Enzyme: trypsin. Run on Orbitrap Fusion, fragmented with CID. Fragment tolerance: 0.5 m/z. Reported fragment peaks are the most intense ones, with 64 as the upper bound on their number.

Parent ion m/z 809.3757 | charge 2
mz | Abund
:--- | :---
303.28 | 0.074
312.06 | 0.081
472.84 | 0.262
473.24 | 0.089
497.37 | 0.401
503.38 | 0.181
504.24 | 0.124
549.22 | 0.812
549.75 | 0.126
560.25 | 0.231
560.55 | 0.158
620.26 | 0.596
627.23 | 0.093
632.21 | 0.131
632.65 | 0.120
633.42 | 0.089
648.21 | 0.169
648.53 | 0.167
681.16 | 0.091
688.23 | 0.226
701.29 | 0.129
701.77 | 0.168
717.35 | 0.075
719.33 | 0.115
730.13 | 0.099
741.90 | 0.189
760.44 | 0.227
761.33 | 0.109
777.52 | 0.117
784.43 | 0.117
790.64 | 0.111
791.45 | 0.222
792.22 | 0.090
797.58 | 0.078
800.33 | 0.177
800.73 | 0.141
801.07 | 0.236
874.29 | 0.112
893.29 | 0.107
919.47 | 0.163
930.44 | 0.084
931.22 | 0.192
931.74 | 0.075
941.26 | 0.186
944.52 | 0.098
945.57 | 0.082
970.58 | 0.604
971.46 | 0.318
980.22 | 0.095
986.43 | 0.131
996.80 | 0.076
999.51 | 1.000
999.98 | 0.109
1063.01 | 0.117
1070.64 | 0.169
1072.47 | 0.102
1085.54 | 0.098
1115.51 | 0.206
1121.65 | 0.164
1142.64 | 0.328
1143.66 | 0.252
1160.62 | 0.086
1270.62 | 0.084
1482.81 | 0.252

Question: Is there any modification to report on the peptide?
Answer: No, none.

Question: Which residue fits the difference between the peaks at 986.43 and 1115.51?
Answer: A residue mass of 129.04, that of glutamate (E), matches the observed gap of 129.08.

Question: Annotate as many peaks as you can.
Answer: 303.28 -> y2 +QR; 503.38 -> y4 +SL; 760.44 -> y6 +QE; 970.58 -> y8 +PL; 1085.54 -> y9 +D; 1142.64 -> y10 +G; 1270.62 -> y11 +Q; 701.29 -> y12++ +M; 648.21 -> b6; 986.43 -> b9 +PLQ; 1115.51 -> b10 +E; 620.26 -> a6; 717.35 -> a7; 800.33 -> p-H2O++; 761.33 -> y6 isotope; 971.46 -> y8 isotope; 1143.66 -> y10 isotope

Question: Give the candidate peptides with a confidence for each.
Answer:
#1 SEMQGDPLQESLQR: 99%

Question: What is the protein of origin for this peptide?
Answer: CHAT domain-containing protein (AB1Y20_005599, A0AB34J4N6), residues 72 to 85.

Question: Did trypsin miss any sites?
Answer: None were missed.

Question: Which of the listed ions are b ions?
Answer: b6, b9 and b10.